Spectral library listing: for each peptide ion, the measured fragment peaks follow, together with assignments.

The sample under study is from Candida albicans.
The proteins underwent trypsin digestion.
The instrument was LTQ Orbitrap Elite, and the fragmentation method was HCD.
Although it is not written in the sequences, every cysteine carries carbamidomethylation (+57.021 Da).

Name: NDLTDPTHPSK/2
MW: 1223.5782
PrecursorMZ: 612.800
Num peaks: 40
110.072 100 immonium H
129.103 88 y1-H2O
130.087 21 y1-NH3
136.062 42
136.076 33
141.103 44
143.119 17
147.114 36 y1
152.058 22
158.093 22
169.098 41
171.113 21
175.120 47
184.073 25
185.056 22
185.166 17
193.098 45
202.083 35 a2
216.137 13 y2-H2O
230.079 88 b2
234.147 32 y2
238.120 17
244.167 35
266.152 23
311.141 14
331.200 46 y3
332.199 16
343.163 46 b3
348.074 57
444.284 31
541.336 35
552.241 20
583.320 16
615.155 25
666.361 75 y6
781.392 21 y7
782.388 21
882.440 36 y8
945.432 13
1012.487 20
ID confidence: 99%

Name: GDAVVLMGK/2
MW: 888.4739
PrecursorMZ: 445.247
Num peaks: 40
101.072 25
120.082 56
127.051 70
129.103 67 y1-H2O
130.087 32 y1-NH3
136.076 46
141.067 26
143.119 47
145.062 29 a2
147.114 65 y1
171.114 24
173.057 54 b2
173.130 29
185.166 21
186.125 19 y2-H2O
197.130 31
198.089 22
199.145 18
204.136 100 y2
213.161 30
215.140 28
244.094 75 b3
248.162 20
270.182 23 int(AVV)
277.120 19
297.158 45
335.177 91 y3
359.030 43
418.232 21
448.261 54 y4
458.300 20
501.306 75
547.331 83 y5
574.323 23
579.328 18
646.401 25 y6
650.366 29
687.407 18
705.397 29
717.438 16 y7
ID confidence: 99%

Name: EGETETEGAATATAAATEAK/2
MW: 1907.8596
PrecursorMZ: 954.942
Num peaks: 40
102.056 11 a1
129.103 9 y1-H2O
147.114 8 y1
169.061 6 b2-H2O
185.093 8
187.072 15 b2
203.104 7 int(ET-CO)
213.088 20 int(ET-H2O)
218.151 10 y2
231.099 21 int(ET)
270.110 11
288.121 9 a3
298.105 11 b3-H2O
316.117 7 b3
342.132 8
363.133 9
381.143 13
399.154 18 b4-H2O
417.250 8
448.242 13 y4
510.188 10
519.282 13 y5
528.195 14 b5-H2O
545.311 14
590.319 14 y6
611.228 7
629.245 10 b6-H2O
653.404 10
658.395 9
661.357 10 y7
762.405 14 y8
833.445 10 y9
934.491 21 y10
938.461 8
957.503 100
1005.531 23 y11
1076.575 10 y12
1133.587 33 y13
1262.632 15 y14
1363.682 18 y15
ID confidence: 99%

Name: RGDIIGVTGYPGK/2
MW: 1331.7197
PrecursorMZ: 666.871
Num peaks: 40
101.072 19
102.056 11
110.072 17
120.082 18
129.103 61 y1-H2O
130.087 17 y1-NH3
136.077 85 immonium Y
147.114 38 y1
159.093 9
171.114 10 int(IG)
175.120 14
183.150 9
185.166 27
186.125 9 y2-H2O
199.109 7
204.136 28 y2
215.140 10
216.100 9
221.093 16 int(GY)
235.145 13
244.094 9
244.167 24
263.141 53
295.142 26
301.189 100 y3
329.159 9 b3
341.220 56
406.174 15
567.368 7
611.298 7
612.354 8 b6
638.439 37
661.333 10
669.404 13
808.402 9
869.490 24 b9
1004.561 49 a10
1023.493 11
1032.553 44 b10
1124.540 14
ID confidence: 99%